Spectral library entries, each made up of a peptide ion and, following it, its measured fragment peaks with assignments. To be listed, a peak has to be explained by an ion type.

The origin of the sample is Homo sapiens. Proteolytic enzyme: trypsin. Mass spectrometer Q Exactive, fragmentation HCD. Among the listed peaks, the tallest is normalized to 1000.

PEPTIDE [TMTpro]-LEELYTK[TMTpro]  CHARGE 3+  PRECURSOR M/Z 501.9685
mz 102.0553 intens 130 (immonium E)
mz 136.0757 intens 1000 (immonium Y)
mz 237.1232 intens 28 (internal YT-CO)
mz 265.1183 intens 19 (internal YT)
mz 267.6829 intens 10 (y2-H2O 2+)
mz 276.6877 intens 15 (y2 2+)
mz 305.2141 intens 111 (tag ion)
mz 349.2134 intens 18 (y3-H2O 2+)
mz 390.3032 intens 84 (a1)
mz 418.2983 intens 279 (b1)
mz 451.3196 intens 376 (y1)
mz 519.3459 intens 43 (a2)
mz 534.3580 intens 22 (y2-H2O)
mz 547.3407 intens 399 (b2)
mz 552.3672 intens 439 (y2)
mz 648.3881 intens 190 (a3)
mz 676.3833 intens 803 (b3)
mz 697.4194 intens 55 (y3-H2O)
mz 715.4300 intens 87 (y3)
mz 761.4728 intens 72 (a4)
mz 789.4672 intens 181 (b4)
Estimated confidence: 0.99

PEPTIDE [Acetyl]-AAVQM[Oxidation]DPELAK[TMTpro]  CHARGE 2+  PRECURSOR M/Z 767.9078
mz 101.0713 intens 205 (immonium Q)
mz 102.0553 intens 115 (immonium E)
mz 143.1179 intens 184 (internal AV-CO)
mz 167.0815 intens 93 (b2-H2O)
mz 171.1128 intens 136 (internal AV)
mz 185.0920 intens 710 (b2)
mz 199.1076 intens 155 (internal PE-CO)
mz 213.0867 intens 60 (internal DP)
mz 227.1024 intens 378 (internal PE)
mz 228.1342 intens 286 (internal VQ)
mz 256.1654 intens 384 (a3)
mz 263.0692 intens 84 (internal M[Oxidation]D)
mz 276.1010 intens 131 (internal QM[Oxidation])
mz 284.1603 intens 509 (b3)
mz 299.1700 intens 110 (internal AVQ)
mz 305.2140 intens 254 (tag ion)
mz 340.1862 intens 133 (internal PEL)
mz 342.1290 intens 135 (internal DPE)
mz 391.1279 intens 287 (internal QM[Oxidation]D)
mz 431.2717 intens 72 (y5 2+)
mz 451.3196 intens 1000 (y1)
mz 522.3568 intens 942 (y2)
mz 635.4407 intens 426 (y3)
mz 764.4833 intens 135 (y4)
mz 861.5360 intens 958 (y5)
mz 976.5638 intens 136 (y6)
Estimated confidence: 0.99

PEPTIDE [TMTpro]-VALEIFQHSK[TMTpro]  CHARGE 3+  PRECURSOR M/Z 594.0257
mz 101.0714 intens 114 (immonium Q)
mz 102.0554 intens 122 (immonium E)
mz 110.0717 intens 638 (immonium H)
mz 120.0811 intens 594 (immonium F)
mz 185.1285 intens 35 (internal AL)
mz 215.1393 intens 23 (internal LE-CO)
mz 225.0982 intens 45 (internal HS)
mz 243.1343 intens 27 (internal LE)
mz 276.1343 intens 42 (internal FQ)
mz 305.2143 intens 180 (tag ion)
mz 314.1712 intens 42 (internal ALE)
mz 329.2038 intens 59 (y3-H2O 2+)
mz 338.2094 intens 127 (y3 2+)
mz 376.2883 intens 109 (a1)
mz 393.2328 intens 28 (y4-H2O 2+)
mz 393.7266 intens 32 (y4-NH3 2+)
mz 404.2831 intens 320 (b1)
mz 451.3202 intens 313 (y1)
mz 475.3203 intens 395 (b2)
mz 520.3422 intens 24 (y2-H2O)
mz 538.3524 intens 605 (y2)
mz 560.4095 intens 39 (a3)
mz 588.4045 intens 364 (b3)
mz 657.4048 intens 41 (y3-H2O)
mz 675.4113 intens 272 (y3)
mz 689.4524 intens 89 (a4)
mz 717.4470 intens 1000 (b4)
mz 785.4587 intens 42 (y4-H2O)
mz 786.4423 intens 85 (y4-NH3)
mz 802.5355 intens 33 (a5)
mz 803.4673 intens 29 (y4)
mz 830.5313 intens 378 (b5)
mz 949.6063 intens 33 (a6)
mz 950.5344 intens 56 (y5)
mz 977.5991 intens 94 (b6)
mz 1105.6648 intens 41 (b7)
Estimated confidence: 0.99

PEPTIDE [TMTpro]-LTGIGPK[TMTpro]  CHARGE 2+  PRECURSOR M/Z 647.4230
mz 305.2140 intens 1000 (tag ion)
mz 390.3037 intens 381 (a1)
mz 418.2986 intens 811 (b1)
mz 451.3198 intens 648 (y1)
mz 519.3447 intens 198 (b2)
mz 548.3730 intens 790 (y2)
mz 576.3674 intens 531 (b3)
mz 605.3943 intens 869 (y3)
mz 661.4562 intens 285 (a4)
mz 689.4529 intens 391 (b4)
mz 746.4750 intens 254 (b5)
mz 775.5008 intens 210 (y5)
mz 876.5490 intens 232 (y6)
Estimated confidence: 0.99

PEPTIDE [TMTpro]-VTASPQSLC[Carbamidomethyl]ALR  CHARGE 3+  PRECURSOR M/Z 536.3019
mz 101.0713 intens 87 (immonium Q)
mz 157.0971 intens 57 (internal SP-CO)
mz 158.0923 intens 97 (y1-NH3)
mz 167.0813 intens 49 (internal SP-H2O)
mz 173.1283 intens 101 (internal SL-CO)
mz 175.1188 intens 477 (y1)
mz 185.0919 intens 48 (internal SP)
mz 198.1235 intens 130 (internal PQ-CO)
mz 201.1232 intens 41 (internal SL)
mz 204.0799 intens 59 (internal C[Carbamidomethyl]A-CO)
mz 226.1184 intens 356 (internal PQ)
mz 232.0748 intens 124 (internal C[Carbamidomethyl]A)
mz 271.1762 intens 113 (y2-NH3)
mz 288.2026 intens 89 (y2)
mz 295.1396 intens 100 (internal SPQ-H2O)
mz 305.2138 intens 182 (tag ion)
mz 313.1498 intens 106 (internal SPQ)
mz 342.2133 intens 61 (y3-NH3)
mz 345.1588 intens 107 (internal LC[Carbamidomethyl]A)
mz 359.2397 intens 164 (y3)
mz 361.1535 intens 73 (internal SLC[Carbamidomethyl])
mz 376.2876 intens 236 (a1)
mz 404.2825 intens 702 (b1)
mz 432.1908 intens 59 (internal SLC[Carbamidomethyl]A)
mz 464.2398 intens 43 (y8-NH3 2+)
mz 472.7527 intens 38 (y8 2+)
mz 477.3341 intens 43 (a2)
mz 487.3196 intens 292 (b2-H2O)
mz 502.2434 intens 91 (y4-NH3)
mz 505.3300 intens 649 (b2)
mz 519.2704 intens 430 (y4)
mz 548.3724 intens 157 (a3)
mz 558.3569 intens 146 (b3-H2O)
mz 576.3671 intens 695 (b3)
mz 632.3541 intens 291 (y5)
mz 635.4043 intens 177 (a4)
mz 645.3884 intens 285 (b4-H2O)
mz 663.3990 intens 651 (b4)
mz 719.3861 intens 1000 (y6)
mz 829.4338 intens 95 (y7-H2O)
mz 830.4185 intens 325 (y7-NH3)
mz 847.4439 intens 416 (y7)
mz 944.4974 intens 273 (y8)
Estimated confidence: 0.99